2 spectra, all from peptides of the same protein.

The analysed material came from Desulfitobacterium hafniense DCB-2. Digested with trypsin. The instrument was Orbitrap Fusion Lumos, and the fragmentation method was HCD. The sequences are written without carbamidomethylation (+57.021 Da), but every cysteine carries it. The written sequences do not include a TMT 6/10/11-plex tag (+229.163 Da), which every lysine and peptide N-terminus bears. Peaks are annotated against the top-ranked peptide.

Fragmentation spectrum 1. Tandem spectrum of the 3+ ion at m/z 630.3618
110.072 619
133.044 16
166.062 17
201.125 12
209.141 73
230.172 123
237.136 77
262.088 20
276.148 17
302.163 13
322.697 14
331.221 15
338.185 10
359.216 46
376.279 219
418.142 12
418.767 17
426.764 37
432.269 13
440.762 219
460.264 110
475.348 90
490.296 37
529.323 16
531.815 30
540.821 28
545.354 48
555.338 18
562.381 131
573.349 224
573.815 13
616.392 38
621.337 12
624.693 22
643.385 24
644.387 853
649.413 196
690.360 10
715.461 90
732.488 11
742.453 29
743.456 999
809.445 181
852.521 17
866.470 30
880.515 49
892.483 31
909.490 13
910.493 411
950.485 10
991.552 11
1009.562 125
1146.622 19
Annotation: 110.072 imm H | 133.044 imm C(cam) | 201.125 int(VT) | 209.141 int(VH-CO) | 230.172 intact tag | 237.136 int(VH) | 262.088 int(TC) | 331.221 a1 | 338.185 int(HVT) | 359.216 b1 | 376.279 y1 | 432.269 a2 | 440.762 b6^2 | 460.264 b2 | 475.348 y2 | 490.296 b7^2 | 531.815 b8-H2O^2 | 540.821 b8^2 | 545.354 a3 | 555.338 b3-H2O | 562.381 y3 | 573.349 b3 | 573.815 y8^2 | 616.392 a4 | 624.693 p-NH3^3 | 644.387 b4 | 649.413 y4 | 715.461 a5 | 743.456 b5 | 809.445 y5 | 852.521 a6 | 880.515 b6 | 892.483 y6-H2O | 910.493 y6 | 991.552 y7-H2O | 1009.562 y7 | 1146.622 y8
Leading candidate: ETIAVHVTCSSVK (confidence 99%)

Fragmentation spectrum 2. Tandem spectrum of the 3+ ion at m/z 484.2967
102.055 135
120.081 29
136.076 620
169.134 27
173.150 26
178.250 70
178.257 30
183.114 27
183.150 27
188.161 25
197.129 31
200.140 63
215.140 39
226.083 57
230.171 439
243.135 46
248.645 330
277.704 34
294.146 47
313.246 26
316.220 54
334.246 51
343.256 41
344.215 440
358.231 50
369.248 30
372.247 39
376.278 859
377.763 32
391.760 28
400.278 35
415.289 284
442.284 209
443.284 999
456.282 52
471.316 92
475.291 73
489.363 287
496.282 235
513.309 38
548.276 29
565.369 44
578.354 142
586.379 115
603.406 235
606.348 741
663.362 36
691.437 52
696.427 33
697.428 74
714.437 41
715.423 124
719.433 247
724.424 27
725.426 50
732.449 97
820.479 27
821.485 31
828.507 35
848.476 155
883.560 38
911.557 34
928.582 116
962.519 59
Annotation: 102.055 imm E | 136.076 imm Y | 215.140 int(LE-CO) | 230.171 intact tag | 243.135 int(LE) | 316.220 a1 | 344.215 b1 | 376.278 y1 | 415.289 a2 | 443.284 b2 | 489.363 y2 | 578.354 a3 | 586.379 y3-NH3 | 603.406 y3 | 606.348 b3 | 691.437 a4 | 714.437 y4-H2O | 715.423 y4-NH3 | 719.433 b4 | 732.449 y4 | 820.479 a5 | 828.507 y5-NH3 | 848.476 b5 | 962.519 b6
Leading candidate: NVYLENLK (confidence 99%)

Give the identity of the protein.
D-lactate dehydrogenase (cytochrome) (Dhaf_3228, B8G1J4).

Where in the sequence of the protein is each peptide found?
NVYLENLK (554-561), ETIAVHVTCSSVK (873-885).

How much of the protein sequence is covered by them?
21 of 978 residues, which is 2%.